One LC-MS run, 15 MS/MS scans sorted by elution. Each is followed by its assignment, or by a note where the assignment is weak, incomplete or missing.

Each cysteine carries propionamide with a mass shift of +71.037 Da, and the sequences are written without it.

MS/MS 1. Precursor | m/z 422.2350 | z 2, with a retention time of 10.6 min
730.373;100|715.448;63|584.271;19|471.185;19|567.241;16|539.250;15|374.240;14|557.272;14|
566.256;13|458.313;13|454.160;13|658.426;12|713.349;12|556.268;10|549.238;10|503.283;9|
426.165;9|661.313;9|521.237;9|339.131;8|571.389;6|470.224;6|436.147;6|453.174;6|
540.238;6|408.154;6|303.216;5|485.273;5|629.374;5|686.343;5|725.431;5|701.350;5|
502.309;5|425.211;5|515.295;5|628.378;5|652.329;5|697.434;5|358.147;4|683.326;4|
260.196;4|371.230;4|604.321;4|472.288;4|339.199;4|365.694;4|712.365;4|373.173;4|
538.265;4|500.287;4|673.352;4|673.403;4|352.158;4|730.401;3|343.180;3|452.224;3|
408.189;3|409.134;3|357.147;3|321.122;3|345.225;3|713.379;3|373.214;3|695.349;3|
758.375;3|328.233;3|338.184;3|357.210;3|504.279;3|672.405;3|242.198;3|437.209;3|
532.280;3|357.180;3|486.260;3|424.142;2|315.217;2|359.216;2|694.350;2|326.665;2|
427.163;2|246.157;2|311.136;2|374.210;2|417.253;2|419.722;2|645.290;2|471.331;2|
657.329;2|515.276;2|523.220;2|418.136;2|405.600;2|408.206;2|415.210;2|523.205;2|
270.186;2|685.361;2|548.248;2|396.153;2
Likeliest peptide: IGS(-18.01)TENLK (75%); or IGST(-18.01)ENLK (15%)
Taxon: Homo sapiens
Peaks accounted for (best match):
  260.196 y2+
  374.240 y3+
  503.283 y4+
  673.352 y6+
  730.373 y7+
  365.694 y7++
  470.224 b5+
  584.271 b6+
  357.210 y3-NH3+
  485.273 y4-H2O+
  486.260 y4-NH3+
  712.365 y7-H2O+
  713.349 y7-NH3+
  357.180 y7-NH3++
  566.256 b6-H2O+
  567.241 b6-NH3+

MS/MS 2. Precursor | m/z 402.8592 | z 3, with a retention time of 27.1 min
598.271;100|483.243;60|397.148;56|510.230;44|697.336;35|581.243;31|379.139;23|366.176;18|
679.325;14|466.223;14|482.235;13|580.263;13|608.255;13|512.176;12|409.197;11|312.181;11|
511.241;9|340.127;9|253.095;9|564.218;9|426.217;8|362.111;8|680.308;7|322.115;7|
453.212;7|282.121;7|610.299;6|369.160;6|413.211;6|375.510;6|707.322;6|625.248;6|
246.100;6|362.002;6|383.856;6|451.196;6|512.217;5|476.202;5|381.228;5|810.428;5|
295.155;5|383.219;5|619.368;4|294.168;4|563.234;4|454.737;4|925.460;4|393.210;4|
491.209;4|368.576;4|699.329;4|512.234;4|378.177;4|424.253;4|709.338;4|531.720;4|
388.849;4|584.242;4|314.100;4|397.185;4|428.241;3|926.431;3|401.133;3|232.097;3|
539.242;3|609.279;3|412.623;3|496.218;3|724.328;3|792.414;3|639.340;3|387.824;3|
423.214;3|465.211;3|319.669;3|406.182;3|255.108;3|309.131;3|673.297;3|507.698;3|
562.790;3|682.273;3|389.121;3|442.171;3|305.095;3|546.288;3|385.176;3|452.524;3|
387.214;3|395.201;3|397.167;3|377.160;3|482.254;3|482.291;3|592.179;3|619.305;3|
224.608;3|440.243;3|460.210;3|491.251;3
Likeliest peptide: GSHDIVDGNHR (99%)
Calculated monoisotopic mass: 1205.5537 Da
Specificity: one end was not made by the enzyme
Peaks accounted for:
  312.181 y2+
  426.217 y3+
  483.243 y4+
  598.271 y5+
  697.336 y6+
  810.428 y7+
  925.460 y8+
  282.121 b3+
  397.148 b4+
  510.230 b5+
  724.328 b7+
  294.168 y2-H2O+
  295.155 y2-NH3+
  409.197 y3-NH3+
  466.223 y4-NH3+
  580.263 y5-H2O+
  581.243 y5-NH3+
  679.325 y6-H2O+
  680.308 y6-NH3+
  792.414 y7-H2O+
  379.139 b4-H2O+
  482.235 a5+
  397.185 precursor-NH3+++
  253.095 internal-HD
  309.131 internal-GNH
  322.115 internal-SHD-H2O
  340.127 internal-SHD
  366.176 internal-HDI
  453.212 internal-SHDI

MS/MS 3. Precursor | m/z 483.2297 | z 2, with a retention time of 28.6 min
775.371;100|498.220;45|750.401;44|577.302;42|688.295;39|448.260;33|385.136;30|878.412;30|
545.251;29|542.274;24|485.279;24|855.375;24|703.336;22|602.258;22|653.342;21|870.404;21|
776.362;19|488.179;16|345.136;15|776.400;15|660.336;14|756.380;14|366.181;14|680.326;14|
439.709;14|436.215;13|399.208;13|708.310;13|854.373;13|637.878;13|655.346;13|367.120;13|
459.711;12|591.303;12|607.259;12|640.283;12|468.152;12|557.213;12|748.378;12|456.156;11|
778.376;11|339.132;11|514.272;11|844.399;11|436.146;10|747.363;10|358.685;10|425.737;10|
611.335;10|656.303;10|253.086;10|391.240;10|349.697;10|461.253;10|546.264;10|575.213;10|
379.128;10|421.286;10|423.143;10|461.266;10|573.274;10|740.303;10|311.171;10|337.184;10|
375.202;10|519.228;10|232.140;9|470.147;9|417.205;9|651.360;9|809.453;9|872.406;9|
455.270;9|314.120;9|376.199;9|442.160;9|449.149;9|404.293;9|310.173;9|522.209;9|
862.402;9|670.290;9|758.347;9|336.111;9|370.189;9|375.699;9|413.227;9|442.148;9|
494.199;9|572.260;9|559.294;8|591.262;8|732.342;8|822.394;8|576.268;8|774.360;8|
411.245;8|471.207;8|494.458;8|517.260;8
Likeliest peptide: SMST(-18.01)EGLMK (80%)
Peaks accounted for:
  391.240 y3+
  448.260 y4+
  577.302 y5+
  660.336 y6+
  747.363 y7+
  878.412 y8+
  439.709 y8++
  575.213 b6+
  688.295 b7+
  559.294 y5-H2O+
  557.213 b6-H2O+
  670.290 b7-H2O+

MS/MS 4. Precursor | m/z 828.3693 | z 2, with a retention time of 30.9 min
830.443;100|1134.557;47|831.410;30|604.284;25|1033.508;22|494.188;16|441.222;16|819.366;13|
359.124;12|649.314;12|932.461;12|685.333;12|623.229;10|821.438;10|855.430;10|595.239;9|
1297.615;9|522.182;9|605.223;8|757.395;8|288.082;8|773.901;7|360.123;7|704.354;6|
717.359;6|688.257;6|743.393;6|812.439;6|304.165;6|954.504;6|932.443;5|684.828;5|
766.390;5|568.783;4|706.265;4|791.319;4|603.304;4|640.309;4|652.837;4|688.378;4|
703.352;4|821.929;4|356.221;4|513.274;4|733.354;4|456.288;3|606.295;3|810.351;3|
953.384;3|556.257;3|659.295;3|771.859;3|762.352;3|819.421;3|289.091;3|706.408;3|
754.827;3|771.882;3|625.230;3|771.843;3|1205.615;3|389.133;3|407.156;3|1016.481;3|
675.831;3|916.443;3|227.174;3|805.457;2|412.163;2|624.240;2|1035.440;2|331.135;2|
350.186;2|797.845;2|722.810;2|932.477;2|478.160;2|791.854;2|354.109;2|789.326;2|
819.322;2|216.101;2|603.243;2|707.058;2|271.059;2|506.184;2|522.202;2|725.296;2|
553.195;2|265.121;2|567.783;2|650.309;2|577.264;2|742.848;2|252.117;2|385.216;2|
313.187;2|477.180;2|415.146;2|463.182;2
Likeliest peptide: N(+0.98)GDAYTTTQVYHER (98%)
Calculated monoisotopic mass: 1654.7223 Da
Peaks accounted for:
  304.165 y2+
  441.222 y3+
  604.284 y4+
  703.352 y5+
  831.410 y6+
  932.461 y7+
  1033.508 y8+
  1134.557 y9+
  567.783 y9++
  1297.615 y10+
  649.314 y10++
  684.828 y11++
  288.082 b3+
  359.124 b4+
  522.182 b5+
  623.229 b6+
  953.384 b9+
  685.333 y5-H2O+
  1016.481 y8-NH3+
  640.309 y10-H2O++
  675.831 y11-H2O++
  762.352 y13-NH3++
  271.059 b3-NH3+
  605.223 b6-H2O+
  706.265 b7-H2O+
  1035.440 b10-NH3+
  494.188 a5+
  595.239 a6+
  819.366 precursor-H2O++
  407.156 internal-GDAY

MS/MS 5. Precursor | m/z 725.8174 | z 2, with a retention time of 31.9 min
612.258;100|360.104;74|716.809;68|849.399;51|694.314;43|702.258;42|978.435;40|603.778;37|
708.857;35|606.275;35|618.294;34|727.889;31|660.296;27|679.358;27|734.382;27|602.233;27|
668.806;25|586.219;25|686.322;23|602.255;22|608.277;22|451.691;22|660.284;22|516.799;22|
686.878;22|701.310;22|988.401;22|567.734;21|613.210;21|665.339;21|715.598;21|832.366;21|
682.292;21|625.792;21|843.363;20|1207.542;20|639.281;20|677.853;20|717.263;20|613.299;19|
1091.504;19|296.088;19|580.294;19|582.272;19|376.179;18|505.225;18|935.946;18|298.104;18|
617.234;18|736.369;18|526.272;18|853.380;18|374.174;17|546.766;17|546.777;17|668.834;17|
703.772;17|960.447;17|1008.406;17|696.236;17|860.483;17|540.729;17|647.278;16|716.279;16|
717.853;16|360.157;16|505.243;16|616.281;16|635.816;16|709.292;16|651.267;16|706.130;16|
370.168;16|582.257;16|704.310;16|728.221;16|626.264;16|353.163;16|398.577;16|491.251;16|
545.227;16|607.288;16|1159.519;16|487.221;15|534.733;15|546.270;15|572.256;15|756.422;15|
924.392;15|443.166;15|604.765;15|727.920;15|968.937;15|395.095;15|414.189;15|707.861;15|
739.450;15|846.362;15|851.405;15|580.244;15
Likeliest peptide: DEDLEDKTENDK (99%)
Calculated monoisotopic mass: 1449.6107 Da
Taxon: Homo sapiens
Specificity: one end was not made by the enzyme
Peaks accounted for:
  376.179 y3+
  505.225 y4+
  606.275 y5+
  734.382 y6+
  849.399 y7+
  978.435 y8+
  1091.504 y9+
  546.270 y9++
  603.778 y10++
  360.104 b3+
  602.233 b5+
  717.263 b6+
  487.221 y4-H2O+
  832.366 y7-NH3+
  716.809 precursor-H2O++

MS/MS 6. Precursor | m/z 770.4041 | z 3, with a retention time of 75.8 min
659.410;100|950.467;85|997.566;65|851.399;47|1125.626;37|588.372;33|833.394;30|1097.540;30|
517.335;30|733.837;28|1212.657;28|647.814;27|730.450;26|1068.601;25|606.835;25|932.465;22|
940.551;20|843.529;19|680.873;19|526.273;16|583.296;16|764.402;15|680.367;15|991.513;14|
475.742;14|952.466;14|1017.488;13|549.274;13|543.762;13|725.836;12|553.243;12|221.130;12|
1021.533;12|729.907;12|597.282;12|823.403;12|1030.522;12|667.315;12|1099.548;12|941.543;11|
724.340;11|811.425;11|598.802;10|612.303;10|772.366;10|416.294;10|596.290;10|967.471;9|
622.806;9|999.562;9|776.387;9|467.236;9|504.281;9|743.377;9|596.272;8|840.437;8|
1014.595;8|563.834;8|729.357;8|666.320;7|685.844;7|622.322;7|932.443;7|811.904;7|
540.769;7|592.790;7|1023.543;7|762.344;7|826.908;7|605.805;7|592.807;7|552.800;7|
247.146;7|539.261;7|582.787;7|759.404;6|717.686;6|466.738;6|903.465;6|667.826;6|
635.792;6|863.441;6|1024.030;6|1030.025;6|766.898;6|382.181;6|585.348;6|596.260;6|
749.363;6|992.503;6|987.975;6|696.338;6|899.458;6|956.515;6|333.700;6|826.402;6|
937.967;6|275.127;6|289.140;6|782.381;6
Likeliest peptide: EQASHLGGAVFSGAGN(-17.03)IAAATGLVK (75%)
Peaks accounted for:
  517.335 y5+
  588.372 y6+
  659.410 y7+
  730.450 y8+
  843.529 y9+
  940.551 y10+
  997.566 y11+
  1068.601 y12+
  1125.626 y13+
  1212.657 y14+
  606.835 y14++
  680.367 y15++
  729.907 y16++
  553.243 b5+
  666.320 b6+
  851.399 b9+
  950.467 b10+
  475.742 b10++
  1097.540 b11+
  549.274 b11++
  592.790 b12++
  733.837 b16++
  762.344 b8-H2O+
  833.394 b9-H2O+
  932.465 b10-H2O+
  466.738 b10-H2O++
  612.303 b13-H2O++
  647.814 b14-H2O++
  823.403 a9+
  764.402 precursor-H2O+++
  247.146 internal-VF
  680.873 y15++ isotope

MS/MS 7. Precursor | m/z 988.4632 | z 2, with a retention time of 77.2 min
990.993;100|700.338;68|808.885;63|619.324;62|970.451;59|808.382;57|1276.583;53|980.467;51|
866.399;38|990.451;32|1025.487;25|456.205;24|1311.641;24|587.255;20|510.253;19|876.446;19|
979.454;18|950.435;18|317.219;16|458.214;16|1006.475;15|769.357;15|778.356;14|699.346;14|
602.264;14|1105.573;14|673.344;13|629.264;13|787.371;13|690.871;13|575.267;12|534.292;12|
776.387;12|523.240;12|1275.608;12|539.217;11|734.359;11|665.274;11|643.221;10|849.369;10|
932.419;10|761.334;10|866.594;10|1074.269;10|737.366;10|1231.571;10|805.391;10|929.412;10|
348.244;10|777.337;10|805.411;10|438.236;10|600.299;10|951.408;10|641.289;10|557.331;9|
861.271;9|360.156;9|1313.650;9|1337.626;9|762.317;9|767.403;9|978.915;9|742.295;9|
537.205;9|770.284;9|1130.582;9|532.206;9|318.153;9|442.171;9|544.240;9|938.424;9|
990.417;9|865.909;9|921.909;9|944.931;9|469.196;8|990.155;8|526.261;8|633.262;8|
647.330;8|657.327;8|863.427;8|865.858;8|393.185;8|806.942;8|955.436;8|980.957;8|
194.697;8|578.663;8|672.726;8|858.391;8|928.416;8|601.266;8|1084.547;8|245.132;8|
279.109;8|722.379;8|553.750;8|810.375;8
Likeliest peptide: TCFNQLDLPAYESFEK (30%)
Peaks accounted for:
  510.253 y4+
  970.451 y8+
  1311.641 y11+
  537.205 b4+
  665.274 b5+
  778.356 b6+
  1006.475 b8+
  1337.626 b11+
  647.330 y11-H2O++
  929.412 y15-NH3++
  761.334 b6-NH3+
  979.454 precursor-H2O++

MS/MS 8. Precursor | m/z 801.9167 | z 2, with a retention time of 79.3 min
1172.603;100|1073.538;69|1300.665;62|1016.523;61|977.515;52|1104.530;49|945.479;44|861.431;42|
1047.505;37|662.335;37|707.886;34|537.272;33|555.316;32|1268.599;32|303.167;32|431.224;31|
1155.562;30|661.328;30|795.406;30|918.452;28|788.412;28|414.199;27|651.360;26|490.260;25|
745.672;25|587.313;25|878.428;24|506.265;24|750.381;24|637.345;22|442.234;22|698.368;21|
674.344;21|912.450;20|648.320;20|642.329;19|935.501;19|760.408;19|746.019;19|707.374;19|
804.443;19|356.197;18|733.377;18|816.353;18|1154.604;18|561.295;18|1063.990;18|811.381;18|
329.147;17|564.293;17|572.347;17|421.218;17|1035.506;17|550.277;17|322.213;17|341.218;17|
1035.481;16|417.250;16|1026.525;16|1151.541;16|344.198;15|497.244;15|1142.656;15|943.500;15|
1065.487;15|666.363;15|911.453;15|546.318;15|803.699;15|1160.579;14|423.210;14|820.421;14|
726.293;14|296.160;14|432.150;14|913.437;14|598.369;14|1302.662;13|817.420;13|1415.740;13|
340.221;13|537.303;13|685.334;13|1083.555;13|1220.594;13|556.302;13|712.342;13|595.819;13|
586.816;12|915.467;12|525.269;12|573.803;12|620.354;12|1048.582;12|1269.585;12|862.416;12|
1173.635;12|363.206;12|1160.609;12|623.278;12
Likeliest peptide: NVDILWQAAEICR isolated at M+1 (80%)
Peaks accounted for:
  662.335 y5+
  733.377 y6+
  861.431 y7+
  431.224 y7++
  1047.505 y8+
  1160.609 y9+
  637.345 y10++
  329.147 b3+
  442.234 b4+
  555.316 b5+
  537.303 b5-H2O+

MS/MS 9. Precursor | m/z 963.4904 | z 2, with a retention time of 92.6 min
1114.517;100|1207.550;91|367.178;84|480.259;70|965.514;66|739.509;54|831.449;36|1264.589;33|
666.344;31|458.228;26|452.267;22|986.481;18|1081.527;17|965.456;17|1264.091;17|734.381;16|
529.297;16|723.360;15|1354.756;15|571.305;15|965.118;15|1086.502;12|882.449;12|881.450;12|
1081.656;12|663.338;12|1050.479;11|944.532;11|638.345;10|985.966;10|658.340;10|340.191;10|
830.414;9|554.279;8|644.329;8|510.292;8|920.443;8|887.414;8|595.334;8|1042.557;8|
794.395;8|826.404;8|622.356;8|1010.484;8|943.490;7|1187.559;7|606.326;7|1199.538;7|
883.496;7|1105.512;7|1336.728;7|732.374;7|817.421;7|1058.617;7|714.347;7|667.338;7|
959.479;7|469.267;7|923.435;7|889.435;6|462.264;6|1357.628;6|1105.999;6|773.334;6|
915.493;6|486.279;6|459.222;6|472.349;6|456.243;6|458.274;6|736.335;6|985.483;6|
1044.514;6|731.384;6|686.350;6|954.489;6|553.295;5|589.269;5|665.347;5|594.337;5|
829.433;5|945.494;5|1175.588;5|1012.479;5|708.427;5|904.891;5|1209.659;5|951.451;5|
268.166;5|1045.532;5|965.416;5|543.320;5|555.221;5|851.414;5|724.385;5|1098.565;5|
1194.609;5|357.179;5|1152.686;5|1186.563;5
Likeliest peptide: LGFADLNLAEFAGSGSTVR isolated at M+1 (80%); or LGFADLN(+0.98)LAEFAGSGSTVR (10%)
Taxon: Homo sapiens
Peaks accounted for (best match):
  462.264 y4+
  606.326 y6+
  663.338 y7+
  734.381 y8+
  881.450 y9+
  1010.484 y10+
  1081.527 y11+
  1194.609 y12+
  731.384 b7+
  915.493 b9+
  714.347 b7-NH3+
  954.489 precursor-NH3++
  882.449 y9+ isotope

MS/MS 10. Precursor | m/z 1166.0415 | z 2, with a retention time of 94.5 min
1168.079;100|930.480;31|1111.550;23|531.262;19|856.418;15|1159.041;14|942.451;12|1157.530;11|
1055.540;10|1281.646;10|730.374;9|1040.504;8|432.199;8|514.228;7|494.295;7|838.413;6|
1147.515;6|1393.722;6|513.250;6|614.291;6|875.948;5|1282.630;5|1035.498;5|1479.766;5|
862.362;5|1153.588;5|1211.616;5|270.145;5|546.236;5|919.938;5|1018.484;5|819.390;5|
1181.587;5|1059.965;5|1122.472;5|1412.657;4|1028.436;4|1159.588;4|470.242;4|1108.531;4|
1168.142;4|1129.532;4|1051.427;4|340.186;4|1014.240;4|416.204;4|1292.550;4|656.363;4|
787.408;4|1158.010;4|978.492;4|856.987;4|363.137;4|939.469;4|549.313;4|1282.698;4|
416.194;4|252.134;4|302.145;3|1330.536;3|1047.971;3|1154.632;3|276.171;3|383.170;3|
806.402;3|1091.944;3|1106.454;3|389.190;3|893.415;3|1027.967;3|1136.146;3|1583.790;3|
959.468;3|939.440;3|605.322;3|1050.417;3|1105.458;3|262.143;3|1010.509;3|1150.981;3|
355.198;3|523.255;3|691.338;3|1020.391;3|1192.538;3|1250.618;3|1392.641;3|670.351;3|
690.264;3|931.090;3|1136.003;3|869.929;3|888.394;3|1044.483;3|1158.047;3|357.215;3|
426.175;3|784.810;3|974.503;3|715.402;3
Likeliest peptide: SCLGVTDDGMAVATGSWDSFLK (90%)
Calculated monoisotopic mass: 2330.0559 Da
Specificity: one end was not made by the enzyme
Peaks accounted for:
  494.295 y4+
  939.469 y8+
  1040.504 y9+
  1111.550 y10+
  1281.646 y12+
  1035.498 y20++
  432.199 b4+
  531.262 b5+
  862.362 b8+
  1050.417 b10+
  1392.641 b14+
  513.250 b5-H2O+
  614.291 b6-H2O+
  1157.530 precursor-NH3++
  1051.427 b10+ isotope

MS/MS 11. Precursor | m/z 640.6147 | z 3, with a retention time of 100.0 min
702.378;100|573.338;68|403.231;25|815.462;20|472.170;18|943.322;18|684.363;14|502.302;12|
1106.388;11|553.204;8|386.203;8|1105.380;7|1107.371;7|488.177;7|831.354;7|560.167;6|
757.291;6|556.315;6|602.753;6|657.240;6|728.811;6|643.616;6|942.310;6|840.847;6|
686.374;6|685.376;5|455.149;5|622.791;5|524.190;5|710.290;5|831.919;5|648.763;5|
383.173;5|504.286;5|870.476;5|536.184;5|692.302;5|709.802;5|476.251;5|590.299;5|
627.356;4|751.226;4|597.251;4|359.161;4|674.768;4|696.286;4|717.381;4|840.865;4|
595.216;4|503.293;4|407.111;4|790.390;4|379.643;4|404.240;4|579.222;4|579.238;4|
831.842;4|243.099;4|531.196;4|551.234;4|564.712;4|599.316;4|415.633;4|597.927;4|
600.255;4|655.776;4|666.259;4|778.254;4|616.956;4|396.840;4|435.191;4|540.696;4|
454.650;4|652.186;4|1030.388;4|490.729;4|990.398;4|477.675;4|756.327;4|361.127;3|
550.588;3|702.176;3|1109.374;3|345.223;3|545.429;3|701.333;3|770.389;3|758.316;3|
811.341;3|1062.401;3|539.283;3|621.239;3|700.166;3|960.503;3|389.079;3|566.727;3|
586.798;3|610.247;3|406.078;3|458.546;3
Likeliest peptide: LQDFNVGDYIEAVLDR and an iron(III) ion in place of three protons (+52.911 Da), position not fixed by the fragments (40%)
Peaks accounted for:
  403.231 y3+
  502.302 y4+
  573.338 y5+
  702.378 y6+
  815.462 y7+
  942.310 b8+
  1105.380 b9+
  386.203 y3-NH3+
  556.315 y5-NH3+
  684.363 y6-H2O+
  960.503 y8-H2O+

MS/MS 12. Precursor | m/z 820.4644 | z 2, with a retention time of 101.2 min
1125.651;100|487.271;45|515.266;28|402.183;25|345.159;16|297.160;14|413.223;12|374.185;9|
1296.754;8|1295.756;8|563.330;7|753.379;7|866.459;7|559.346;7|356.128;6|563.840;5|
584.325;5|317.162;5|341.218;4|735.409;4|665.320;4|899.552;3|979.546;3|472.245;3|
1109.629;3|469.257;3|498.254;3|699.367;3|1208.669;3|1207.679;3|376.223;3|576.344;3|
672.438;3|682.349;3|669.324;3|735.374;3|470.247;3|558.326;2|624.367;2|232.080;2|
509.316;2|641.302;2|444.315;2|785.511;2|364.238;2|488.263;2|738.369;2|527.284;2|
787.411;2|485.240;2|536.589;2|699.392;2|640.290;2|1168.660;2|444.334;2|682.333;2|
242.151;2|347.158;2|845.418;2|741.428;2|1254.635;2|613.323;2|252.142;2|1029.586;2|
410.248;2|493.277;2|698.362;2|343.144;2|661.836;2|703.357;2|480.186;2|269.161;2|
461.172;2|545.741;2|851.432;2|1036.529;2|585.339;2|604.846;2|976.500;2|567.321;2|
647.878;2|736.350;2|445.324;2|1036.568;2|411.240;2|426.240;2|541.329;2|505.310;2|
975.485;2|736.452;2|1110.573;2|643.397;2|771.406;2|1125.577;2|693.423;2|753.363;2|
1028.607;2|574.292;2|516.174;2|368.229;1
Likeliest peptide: GLCGIPENLIDALLK (99%)
Calculated monoisotopic mass: 1638.9015 Da
Taxon: Homo sapiens
Specificity: one end was not made by the enzyme
Peaks accounted for:
  444.315 y4+
  559.346 y5+
  672.438 y6+
  785.511 y7+
  899.552 y8+
  1028.607 y9+
  1125.651 y10+
  563.330 y10++
  1295.756 y12+
  735.409 y13++
  345.159 b3+
  402.183 b4+
  515.266 b5+
  541.329 y5-H2O+
  317.162 a3+
  374.185 a4+
  487.271 a5+
  341.218 internal-NLI
  1296.754 y12+ isotope

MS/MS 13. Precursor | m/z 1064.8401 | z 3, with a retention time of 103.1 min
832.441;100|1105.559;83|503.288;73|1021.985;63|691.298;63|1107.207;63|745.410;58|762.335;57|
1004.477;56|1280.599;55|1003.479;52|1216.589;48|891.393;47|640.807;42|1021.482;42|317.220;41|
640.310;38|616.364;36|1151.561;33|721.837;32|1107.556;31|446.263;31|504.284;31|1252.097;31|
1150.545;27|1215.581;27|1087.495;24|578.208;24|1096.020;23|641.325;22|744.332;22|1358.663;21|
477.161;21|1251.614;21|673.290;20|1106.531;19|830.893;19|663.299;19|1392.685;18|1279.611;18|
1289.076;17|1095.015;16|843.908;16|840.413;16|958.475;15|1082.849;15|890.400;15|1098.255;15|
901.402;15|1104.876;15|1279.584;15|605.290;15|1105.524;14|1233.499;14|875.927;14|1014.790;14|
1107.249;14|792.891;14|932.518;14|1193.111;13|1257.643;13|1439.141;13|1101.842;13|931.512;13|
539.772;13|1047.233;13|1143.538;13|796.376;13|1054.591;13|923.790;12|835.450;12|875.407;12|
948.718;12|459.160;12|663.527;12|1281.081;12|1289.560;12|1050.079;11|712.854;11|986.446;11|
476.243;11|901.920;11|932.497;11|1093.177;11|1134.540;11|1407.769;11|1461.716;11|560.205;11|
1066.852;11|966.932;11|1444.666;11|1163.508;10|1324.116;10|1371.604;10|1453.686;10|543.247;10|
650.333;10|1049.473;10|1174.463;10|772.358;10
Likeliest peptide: SEEMTLAQLFLQSEAAYCCVSELGELGK isolated at M+1 (90%)
Calculated monoisotopic mass: 3190.4872 Da
Taxon: Homo sapiens
Peaks accounted for:
  317.220 y3+
  446.263 y4+
  503.288 y5+
  616.364 y6+
  745.410 y7+
  832.441 y8+
  931.512 y9+
  1105.559 y10+
  1279.611 y11+
  640.310 y11++
  721.837 y12++
  1021.482 y18++
  1095.015 y19++
  1151.561 y20++
  1215.581 y21++
  477.161 b4+
  578.208 b5+
  691.298 b6+
  762.335 b7+
  890.400 b8+
  1003.479 b9+
  1150.545 b10+
  459.160 b4-H2O+
  560.205 b5-H2O+
  673.290 b6-H2O+
  744.332 b7-H2O+
  986.446 b9-NH3+
  663.299 a6+
  640.807 y11++ isotope
  932.518 y9+ isotope
  1004.477 b9+ isotope
  1021.985 y18++ isotope

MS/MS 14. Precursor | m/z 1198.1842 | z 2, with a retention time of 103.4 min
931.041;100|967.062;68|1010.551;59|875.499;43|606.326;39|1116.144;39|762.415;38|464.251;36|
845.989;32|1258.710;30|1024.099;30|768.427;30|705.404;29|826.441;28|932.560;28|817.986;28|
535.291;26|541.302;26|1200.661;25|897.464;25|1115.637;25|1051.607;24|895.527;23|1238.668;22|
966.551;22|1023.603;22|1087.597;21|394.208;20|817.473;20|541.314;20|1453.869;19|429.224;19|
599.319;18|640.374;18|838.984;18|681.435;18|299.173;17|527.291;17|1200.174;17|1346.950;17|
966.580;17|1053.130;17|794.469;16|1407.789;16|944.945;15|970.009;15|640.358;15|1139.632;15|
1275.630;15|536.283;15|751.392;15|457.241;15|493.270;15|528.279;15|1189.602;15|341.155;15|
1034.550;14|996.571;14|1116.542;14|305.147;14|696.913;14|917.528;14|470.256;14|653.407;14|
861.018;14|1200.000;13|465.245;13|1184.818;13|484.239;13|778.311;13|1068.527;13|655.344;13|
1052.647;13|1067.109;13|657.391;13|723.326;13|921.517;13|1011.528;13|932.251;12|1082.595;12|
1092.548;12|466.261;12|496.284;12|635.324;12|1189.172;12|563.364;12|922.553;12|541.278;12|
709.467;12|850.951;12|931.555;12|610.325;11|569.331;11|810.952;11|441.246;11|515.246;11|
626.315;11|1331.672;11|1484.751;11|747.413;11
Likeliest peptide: NLEAIVQEIKPTALIGVAAIGGAF (98%)
Calculated monoisotopic mass: 2394.3522 Da
Taxon: Homo sapiens
Specificity: one end was not made by the enzyme
Peaks accounted for:
  464.251 y5+
  535.291 y6+
  606.326 y7+
  705.404 y8+
  762.415 y9+
  875.499 y10+
  541.302 b5+
  640.374 b6+
  768.427 b7+
  897.464 b8+
  1010.551 b9+
  1407.789 b13+
  817.473 b15++
  845.989 b16++
  895.527 b17++
  931.041 b18++
  966.551 b19++
  1051.607 b21++
  1115.637 b23++
  751.392 b7-NH3+
  1189.172 precursor-H2O++
  299.173 internal-GVAA
  1116.144 b23++ isotope

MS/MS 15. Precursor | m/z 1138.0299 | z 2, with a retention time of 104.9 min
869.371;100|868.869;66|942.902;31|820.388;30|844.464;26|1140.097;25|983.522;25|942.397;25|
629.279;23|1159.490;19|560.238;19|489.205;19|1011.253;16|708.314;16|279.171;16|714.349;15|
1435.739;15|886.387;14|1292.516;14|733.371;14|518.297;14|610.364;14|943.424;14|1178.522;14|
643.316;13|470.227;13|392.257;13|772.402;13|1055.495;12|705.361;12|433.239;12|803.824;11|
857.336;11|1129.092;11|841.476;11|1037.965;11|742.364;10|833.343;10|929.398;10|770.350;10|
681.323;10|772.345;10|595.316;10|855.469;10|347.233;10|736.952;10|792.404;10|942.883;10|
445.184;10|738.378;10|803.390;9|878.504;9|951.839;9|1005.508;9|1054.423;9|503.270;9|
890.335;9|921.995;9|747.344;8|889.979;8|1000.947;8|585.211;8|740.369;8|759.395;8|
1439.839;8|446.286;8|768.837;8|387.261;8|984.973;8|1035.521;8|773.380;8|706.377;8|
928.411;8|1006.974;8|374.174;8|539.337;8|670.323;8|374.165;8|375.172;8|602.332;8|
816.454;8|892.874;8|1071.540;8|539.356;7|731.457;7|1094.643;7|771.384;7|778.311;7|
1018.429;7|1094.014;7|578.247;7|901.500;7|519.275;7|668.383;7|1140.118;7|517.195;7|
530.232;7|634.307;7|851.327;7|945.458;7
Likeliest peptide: LDVDGESCTSVDPFEAFIIF (90%)
Calculated monoisotopic mass: 2274.0402 Da
Taxon: Homo sapiens
Specificity: one end was not made by the enzyme
Peaks accounted for:
  279.171 y2+
  392.257 y3+
  610.364 y5+
  983.522 y8+
  629.279 b6+
  1292.516 b12+
  1159.490 b11-H2O+

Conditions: The sample was obtained from Homo sapiens. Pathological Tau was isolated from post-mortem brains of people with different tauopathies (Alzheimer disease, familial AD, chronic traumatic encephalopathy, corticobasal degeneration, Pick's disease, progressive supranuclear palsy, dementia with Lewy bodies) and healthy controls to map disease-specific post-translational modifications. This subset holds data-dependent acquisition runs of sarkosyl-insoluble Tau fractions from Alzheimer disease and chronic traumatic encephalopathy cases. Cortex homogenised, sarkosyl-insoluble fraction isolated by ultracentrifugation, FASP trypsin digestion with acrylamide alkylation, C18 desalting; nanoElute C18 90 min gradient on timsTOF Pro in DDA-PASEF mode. Digestion was done with trypsin. Instrument: timsTOF Pro.